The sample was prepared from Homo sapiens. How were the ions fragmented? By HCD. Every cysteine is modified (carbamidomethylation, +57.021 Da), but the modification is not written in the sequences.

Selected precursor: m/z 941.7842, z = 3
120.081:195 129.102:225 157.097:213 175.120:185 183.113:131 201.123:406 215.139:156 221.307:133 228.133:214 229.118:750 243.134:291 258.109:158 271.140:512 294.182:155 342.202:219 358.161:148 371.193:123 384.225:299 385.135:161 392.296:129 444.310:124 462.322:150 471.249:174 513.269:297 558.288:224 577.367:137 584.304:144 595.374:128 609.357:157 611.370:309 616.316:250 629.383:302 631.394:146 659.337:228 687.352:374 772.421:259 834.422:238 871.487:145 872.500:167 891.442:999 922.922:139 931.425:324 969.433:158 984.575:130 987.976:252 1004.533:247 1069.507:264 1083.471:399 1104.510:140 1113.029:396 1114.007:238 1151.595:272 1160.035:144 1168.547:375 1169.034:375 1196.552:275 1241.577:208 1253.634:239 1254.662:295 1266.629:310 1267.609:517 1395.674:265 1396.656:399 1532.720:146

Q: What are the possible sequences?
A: IDIEQSYINTNHEDFIGFANAQQR
Confidence: 0.99

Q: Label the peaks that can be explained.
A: 120.081 is immonium F, 175.120 is y1, 201.123 is a2, 215.139 is internal-IE-CO, 228.133 is internal-IN, 229.118 is b2, 243.134 is internal-IE, 258.109 is internal-EQ, 342.202 is b3, 358.161 is internal-DIE, 371.193 is internal-IEQ, 471.249 is b4, 616.316 is y5, 687.352 is y6, 834.422 is y7, 891.442 is y8, 922.922 is y16-NH3(2+), 931.425 is y16(2+), 987.976 is y17(2+), 1004.533 is y9, 1069.507 is y18(2+), 1104.510 is b19(2+), 1113.029 is y19(2+), 1151.595 is y10, 1168.547 is y20-NH3(2+), 1241.577 is y21(2+), 1266.629 is y11, 1395.674 is y12, 1532.720 is y13

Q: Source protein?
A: Dynamin-2 (DNM2, P50570), residues 479 to 502.

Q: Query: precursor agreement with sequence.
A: Taking 941.7826 as the calculated m/z, the error equals +1.7 ppm.

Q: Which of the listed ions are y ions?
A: y1, y5, y6, y7, y8, y9, y10, y11, y12, y13, y16, y17, y18, y19 and y21.